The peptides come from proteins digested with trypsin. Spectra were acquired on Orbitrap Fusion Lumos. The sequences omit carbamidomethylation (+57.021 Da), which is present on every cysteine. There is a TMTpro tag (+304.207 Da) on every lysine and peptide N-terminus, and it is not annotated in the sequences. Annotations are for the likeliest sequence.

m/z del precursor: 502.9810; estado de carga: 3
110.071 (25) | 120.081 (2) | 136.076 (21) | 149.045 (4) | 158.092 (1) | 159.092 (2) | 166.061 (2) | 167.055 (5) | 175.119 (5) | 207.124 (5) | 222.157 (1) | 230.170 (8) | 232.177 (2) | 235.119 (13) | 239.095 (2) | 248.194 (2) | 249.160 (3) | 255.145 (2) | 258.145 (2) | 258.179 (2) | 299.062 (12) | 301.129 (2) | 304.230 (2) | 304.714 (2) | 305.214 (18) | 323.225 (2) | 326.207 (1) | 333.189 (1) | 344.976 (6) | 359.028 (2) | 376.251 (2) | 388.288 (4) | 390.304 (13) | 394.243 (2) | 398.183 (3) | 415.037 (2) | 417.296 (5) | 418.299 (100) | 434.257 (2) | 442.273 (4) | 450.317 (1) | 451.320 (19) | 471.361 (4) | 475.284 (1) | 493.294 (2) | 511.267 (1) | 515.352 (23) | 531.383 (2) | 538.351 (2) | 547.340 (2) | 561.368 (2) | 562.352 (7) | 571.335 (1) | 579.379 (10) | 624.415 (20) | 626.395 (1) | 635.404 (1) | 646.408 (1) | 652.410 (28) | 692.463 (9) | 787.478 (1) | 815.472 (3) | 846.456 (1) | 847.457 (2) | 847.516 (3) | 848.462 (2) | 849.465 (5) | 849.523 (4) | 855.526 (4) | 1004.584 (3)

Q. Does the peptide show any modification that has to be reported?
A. No reportable modification.

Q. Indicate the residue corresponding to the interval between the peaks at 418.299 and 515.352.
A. Taking the difference yields 97.053, in agreement with proline (P), residue mass 97.053.

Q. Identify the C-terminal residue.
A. K = lysine.

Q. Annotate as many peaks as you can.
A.
y1	451.320
y2	579.379
y3	692.463
y4	855.526
b1	418.299
b2	515.352
b3	652.410
b4	815.472
y2-H2O	561.368
y2-NH3	562.352
a1	390.304
a3	624.415
a4	787.478
int(PH-CO)	207.124
int(PH)	235.119
int(HY)	301.129
int(PHY)	398.183
int(PHYL)	511.267
immonium H	110.071
immonium Y	136.076
cleaved tag	305.214

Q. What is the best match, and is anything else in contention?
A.
1) LPHYLQK (99%)

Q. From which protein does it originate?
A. CTP synthase 1 (Ctps1, P70698), residues 551 to 557.

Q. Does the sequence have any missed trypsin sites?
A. No.

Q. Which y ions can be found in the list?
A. y1, y2, y3 and y4.

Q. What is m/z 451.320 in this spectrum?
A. m/z 451.320 is due to y1, that is, the last residue (K), charge 1+.